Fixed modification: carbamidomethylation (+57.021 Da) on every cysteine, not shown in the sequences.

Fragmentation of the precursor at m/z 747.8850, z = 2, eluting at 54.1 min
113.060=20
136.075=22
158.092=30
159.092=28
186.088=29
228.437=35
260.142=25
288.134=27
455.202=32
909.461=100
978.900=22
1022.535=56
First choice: NATWLGDVYGGLTK (uncertain, 60%)
Marked peaks: y9 (909.461), y10 (1022.535), b4-18 (455.202), a2 (158.092), b2 (186.088), W immonium (159.092), TW internal (288.134), TW-28 internal (260.142), Y immonium (136.075)

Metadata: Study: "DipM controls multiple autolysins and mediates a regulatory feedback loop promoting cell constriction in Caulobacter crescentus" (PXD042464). Taxon: Caulobacter vibrioides. Sample details: strain: NA1000 derivative; material: cells; extract: anti-FLAG co-immunoprecipitation after formaldehyde crosslinking. Cleaved with trypsin. Data were collected with HCD fragmentation on Q Exactive Plus.